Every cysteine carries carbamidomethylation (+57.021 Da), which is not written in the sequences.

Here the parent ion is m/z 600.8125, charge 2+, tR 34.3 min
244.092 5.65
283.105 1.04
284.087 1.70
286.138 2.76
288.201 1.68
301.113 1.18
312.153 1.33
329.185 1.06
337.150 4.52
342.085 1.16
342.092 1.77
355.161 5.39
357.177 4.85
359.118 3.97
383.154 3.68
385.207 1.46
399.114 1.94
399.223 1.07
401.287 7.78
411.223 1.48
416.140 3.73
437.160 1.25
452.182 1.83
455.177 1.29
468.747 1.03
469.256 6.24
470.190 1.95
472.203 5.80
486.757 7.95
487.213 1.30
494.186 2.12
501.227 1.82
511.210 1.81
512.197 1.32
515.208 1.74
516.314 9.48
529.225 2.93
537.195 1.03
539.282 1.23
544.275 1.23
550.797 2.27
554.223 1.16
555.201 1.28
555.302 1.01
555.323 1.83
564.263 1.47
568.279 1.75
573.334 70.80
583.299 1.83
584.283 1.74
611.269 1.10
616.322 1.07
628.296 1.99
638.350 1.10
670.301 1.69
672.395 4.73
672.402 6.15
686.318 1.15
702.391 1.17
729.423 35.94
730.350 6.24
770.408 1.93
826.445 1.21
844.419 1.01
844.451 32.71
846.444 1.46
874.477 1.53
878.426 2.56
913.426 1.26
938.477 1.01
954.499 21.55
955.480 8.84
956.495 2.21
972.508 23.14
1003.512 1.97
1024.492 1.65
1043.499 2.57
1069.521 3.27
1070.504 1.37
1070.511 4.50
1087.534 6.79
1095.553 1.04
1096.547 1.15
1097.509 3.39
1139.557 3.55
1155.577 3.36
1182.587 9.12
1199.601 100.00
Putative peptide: LDQDGVGDLIR
How sure: firm, 99%
Modifications: none
Theoretical neutral mass: 1199.6146 Da
Share of listed intensity explained: 57%
Protein's organism: Caulobacter vibrioides
Precursor neutral mass: 1199.610 Da
Peak identities:
m/z 573.33: y5
m/z 729.42: y7
m/z 844.45: y8
m/z 972.51: y9
m/z 954.50: y9-H2O
m/z 516.31: y4
m/z 955.48: y9-NH3
m/z 486.76: y9²⁺
m/z 401.29: y3
m/z 1087.53: y10
m/z 672.40: y6
m/z 472.20: b4
m/z 244.09: internal-DQ
m/z 357.18: b3
m/z 1070.51: y10-NH3
m/z 359.12: internal-DQD
m/z 416.14: internal-DQDG
m/z 1069.52: y10-H2O
m/z 529.23: b5
m/z 286.14: internal-GDL
m/z 628.30: b6
m/z 555.32: y5-H2O
m/z 501.23: a5
m/z 511.21: b5-H2O
m/z 288.20: y2
m/z 385.21: internal-VGDL
m/z 512.20: b5-NH3
m/z 455.18: b4-NH3
m/z 913.43: b9
m/z 544.28: y10²⁺
m/z 826.45: y8-H2O
m/z 301.11: internal-QDG
m/z 611.27: b6-NH3
m/z 399.22: internal-GDLI
m/z 329.19: a3

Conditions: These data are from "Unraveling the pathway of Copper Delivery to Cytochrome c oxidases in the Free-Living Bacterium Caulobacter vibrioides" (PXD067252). Derived from Caulobacter vibrioides NA1000. Conditions of this sample: strain: NA1000; material: whole cells. Protease: trypsin. Measured on timsTOF Pro.